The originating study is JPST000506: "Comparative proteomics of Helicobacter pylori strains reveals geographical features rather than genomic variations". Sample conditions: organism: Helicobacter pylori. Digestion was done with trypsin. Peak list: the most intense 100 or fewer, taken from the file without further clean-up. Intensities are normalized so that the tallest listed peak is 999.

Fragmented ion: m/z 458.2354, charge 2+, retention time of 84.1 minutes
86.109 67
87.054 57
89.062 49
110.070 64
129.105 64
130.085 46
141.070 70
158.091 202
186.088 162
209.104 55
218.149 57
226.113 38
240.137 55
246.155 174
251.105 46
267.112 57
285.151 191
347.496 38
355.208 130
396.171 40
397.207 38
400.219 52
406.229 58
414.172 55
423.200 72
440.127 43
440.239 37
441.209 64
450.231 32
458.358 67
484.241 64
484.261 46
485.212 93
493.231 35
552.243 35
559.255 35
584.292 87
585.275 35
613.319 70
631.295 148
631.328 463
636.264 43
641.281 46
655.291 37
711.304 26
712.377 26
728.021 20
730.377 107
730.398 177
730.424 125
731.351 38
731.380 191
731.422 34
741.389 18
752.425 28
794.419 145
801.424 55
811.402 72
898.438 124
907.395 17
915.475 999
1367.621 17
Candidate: NAVFEHAK
Certainty: very strong
Other possibilities: none found
Modified residues: none
Elemental formula: C41H62N12O12
Calculated mass: 914.4610 Da
Precursor error: -5.2 ppm
Intensity explained: 53%
Cleavages seen: 6 of 7
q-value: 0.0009
Measured neutral mass: 914.456 Da
Peaks accounted for:
| m/z | ion |
|---|---|
| 915.475 | parent |
| 631.328 | y5 |
| 158.091 | a2 |
| 285.151 | b3 |
| 730.398 | y6 |
| 186.088 | b2 |
| 355.208 | y3 |
| 485.212 | int(FEHA) |
| 613.319 | y5-H2O |
| 110.070 | imm H |
| 129.105 | y1-H2O |
| 87.054 | a1 |
| 218.149 | y2 |
| 414.172 | int(FEH) |
| 801.424 | y7 |
| 130.085 | y1-NH3 |
| 484.261 | y4 |
| 396.171 | int(FEH-H2O) |
| 712.377 | y6-H2O |